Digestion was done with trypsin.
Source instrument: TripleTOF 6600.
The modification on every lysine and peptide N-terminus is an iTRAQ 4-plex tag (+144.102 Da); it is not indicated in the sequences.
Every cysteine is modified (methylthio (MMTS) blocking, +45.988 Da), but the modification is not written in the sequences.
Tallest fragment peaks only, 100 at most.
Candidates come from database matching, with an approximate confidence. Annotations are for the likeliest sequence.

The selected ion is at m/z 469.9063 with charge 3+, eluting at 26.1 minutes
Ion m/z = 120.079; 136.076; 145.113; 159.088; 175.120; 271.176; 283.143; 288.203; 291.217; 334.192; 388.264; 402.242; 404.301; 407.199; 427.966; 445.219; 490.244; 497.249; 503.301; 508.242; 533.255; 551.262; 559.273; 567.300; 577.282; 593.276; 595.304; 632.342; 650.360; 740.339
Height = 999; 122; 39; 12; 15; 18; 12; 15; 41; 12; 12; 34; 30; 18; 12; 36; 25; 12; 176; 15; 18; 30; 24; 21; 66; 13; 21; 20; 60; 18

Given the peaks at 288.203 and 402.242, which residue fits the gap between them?
Observed difference: 114.039. Matching residue: asparagine (N). Residue mass: 114.043.

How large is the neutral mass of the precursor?
Neutral mass = 3 × (m/z − 1.00728) = 1406.697 Da.

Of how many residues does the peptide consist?
It contains 10 residues.

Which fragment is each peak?
175.120 y1 +R; 288.203 y2 +L; 402.242 y3 +N; 503.301 y4 +T; 650.360 y5 +F; 407.199 b2 +FD; 508.242 b3 +T; 595.304 b4 +S; 271.176 y2-17; 632.342 y5-18; 490.244 b3-18; 577.282 b4-18; 740.339 b5-18; 120.079 immonium F; 136.076 immonium Y

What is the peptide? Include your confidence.
1) FDTSYFTNLR 0.99